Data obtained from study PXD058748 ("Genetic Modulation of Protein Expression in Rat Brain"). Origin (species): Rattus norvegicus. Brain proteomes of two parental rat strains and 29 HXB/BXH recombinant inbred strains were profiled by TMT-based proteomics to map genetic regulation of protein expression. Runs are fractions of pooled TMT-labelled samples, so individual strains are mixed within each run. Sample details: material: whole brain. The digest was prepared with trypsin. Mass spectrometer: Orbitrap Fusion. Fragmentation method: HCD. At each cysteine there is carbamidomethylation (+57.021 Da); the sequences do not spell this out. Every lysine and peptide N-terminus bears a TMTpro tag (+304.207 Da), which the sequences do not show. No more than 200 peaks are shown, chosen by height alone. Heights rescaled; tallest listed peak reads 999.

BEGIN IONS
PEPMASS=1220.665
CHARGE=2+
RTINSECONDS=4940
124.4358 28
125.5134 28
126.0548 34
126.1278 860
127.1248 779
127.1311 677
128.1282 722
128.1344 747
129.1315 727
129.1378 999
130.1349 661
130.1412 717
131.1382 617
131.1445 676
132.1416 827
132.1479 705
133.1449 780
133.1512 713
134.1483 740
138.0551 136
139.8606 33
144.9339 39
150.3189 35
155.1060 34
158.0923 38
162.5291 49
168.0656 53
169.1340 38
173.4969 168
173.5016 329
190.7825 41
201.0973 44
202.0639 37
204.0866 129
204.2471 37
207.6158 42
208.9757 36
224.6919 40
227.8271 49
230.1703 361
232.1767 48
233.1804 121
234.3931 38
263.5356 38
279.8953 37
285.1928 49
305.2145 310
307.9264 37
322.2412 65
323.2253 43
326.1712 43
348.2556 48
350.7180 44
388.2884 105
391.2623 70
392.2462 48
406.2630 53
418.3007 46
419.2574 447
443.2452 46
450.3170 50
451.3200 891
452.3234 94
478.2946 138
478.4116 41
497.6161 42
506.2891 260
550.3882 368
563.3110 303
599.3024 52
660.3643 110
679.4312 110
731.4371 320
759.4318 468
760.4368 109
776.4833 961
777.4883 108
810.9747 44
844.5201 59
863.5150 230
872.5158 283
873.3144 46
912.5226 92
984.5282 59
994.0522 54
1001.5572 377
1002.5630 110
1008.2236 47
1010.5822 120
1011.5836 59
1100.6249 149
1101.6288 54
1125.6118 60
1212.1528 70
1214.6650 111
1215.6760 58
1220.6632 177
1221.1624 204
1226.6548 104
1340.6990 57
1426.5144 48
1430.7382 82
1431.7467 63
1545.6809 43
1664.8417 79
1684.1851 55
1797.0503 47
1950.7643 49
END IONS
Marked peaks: 451.3200 is y1 +K, 550.3882 is y2 +V, 679.4312 is y3 +E, 776.4833 is y4 +P, 863.5150 is y5 +S, 1010.5822 is y6 +F, 1125.6118 is y7 +D, 1226.6548 is y8 +T, 1340.6990 is y9 +N, 419.2574 is b1 +N, 506.2891 is b2 +S, 563.3110 is b3 +G, 660.3643 is b4 +P, 759.4318 is b5 +V, 872.5158 is b6 +L, 1001.5572 is b7 +E, 1100.6249 is b8 +V, 1214.6650 is b9 +N, 1430.7382 is b11 +TD, 1664.8417 is b13 +FS, 984.5282 is b7-NH3, 391.2623 is a1, 478.2946 is a2, 731.4371 is a5, 844.5201 is a6, 1212.1528 is parent-NH3^2, 1220.6632 is parent^2, 326.1712 is internal-PEV, 305.2145 is cleaved tag, 126.1278 is tag reporter, 127.1248 is tag reporter, 127.1311 is tag reporter, 128.1282 is tag reporter, 128.1344 is tag reporter, 129.1315 is tag reporter, 129.1378 is tag reporter, 130.1349 is tag reporter, 130.1412 is tag reporter, 131.1382 is tag reporter, 131.1445 is tag reporter, 132.1416 is tag reporter, 132.1479 is tag reporter, 133.1449 is tag reporter, 133.1512 is tag reporter, 134.1483 is tag reporter, 452.3234 is y1 isotope, 760.4368 is b5 isotope, 777.4883 is y4 isotope, 1002.5630 is b7 isotope, 1011.5836 is y6 isotope, 1101.6288 is b8 isotope, 1215.6760 is b9 isotope, 1221.1624 is parent^2 isotope, 1431.7467 is b11 isotope
Top candidate: NSGPVLEVNTDFSPEVK [0.99]
Modifications: only the fixed ones | Calculated monoisotopic mass: 2439.3143 Da | Matched intensity: 85% | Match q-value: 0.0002 | Protein match: Serine/arginine repetitive matrix 2 (Srrm2, A0A8I6A2Y2) | Protein positions: 1294-1310 | Protein's organism: Rattus norvegicus | Measured neutral mass: 2439.315 Da | Stretches of unproven order: none